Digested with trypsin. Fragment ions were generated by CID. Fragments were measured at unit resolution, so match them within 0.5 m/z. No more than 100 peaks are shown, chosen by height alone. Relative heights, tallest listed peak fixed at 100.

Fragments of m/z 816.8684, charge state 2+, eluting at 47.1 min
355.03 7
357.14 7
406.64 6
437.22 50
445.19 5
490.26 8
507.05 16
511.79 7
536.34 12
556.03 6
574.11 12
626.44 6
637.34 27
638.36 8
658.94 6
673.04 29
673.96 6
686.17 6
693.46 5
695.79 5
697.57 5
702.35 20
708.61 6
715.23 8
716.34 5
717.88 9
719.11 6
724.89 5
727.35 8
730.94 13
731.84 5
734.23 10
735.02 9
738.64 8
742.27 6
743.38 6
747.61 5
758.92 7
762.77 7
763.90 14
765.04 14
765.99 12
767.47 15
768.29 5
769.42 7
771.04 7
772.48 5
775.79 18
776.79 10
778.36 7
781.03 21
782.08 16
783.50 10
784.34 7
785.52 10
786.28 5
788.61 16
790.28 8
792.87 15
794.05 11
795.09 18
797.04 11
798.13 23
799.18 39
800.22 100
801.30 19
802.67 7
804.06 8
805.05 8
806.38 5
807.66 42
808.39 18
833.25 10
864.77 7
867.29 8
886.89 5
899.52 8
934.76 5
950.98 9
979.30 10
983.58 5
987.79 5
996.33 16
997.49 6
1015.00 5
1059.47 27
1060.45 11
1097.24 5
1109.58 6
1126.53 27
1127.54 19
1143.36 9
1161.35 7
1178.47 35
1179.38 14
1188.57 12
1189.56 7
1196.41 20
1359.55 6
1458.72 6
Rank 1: GGDSQEC(cam)VYTVYVR
Certainty: 0.99
Calculated monoisotopic mass: 1631.7250 Da
Error: -1.7 ppm
Share of listed intensity explained: 41%
Bonds covered: 11 of 13
Neutral mass: 1631.722 Da
Specificity: one end was not made by the enzyme
Residues whose order the peaks leave open: G2-D3, S4-Q5
Fragment matches: y3 = 437.22 | b5 = 445.19 | y4 = 536.34 | b6 = 574.11 | y5 = 637.34 | y5 13C = 638.36 | y11^2 = 702.35 | b7 = 734.23 | y13^2 = 788.61 | y6 = 800.22 | y6 13C = 801.30 | precursor-18^2 = 807.66 | b8 = 833.25 | y7 = 899.52 | b9-17 = 979.30 | b9 = 996.33 | b9 13C = 997.49 | y8 = 1059.47 | y8 13C = 1060.45 | b10 = 1097.24 | b11-18 = 1178.47 | y9 = 1188.57 | y9 13C = 1189.56 | b11 = 1196.41 | b12 = 1359.55 | b13 = 1458.72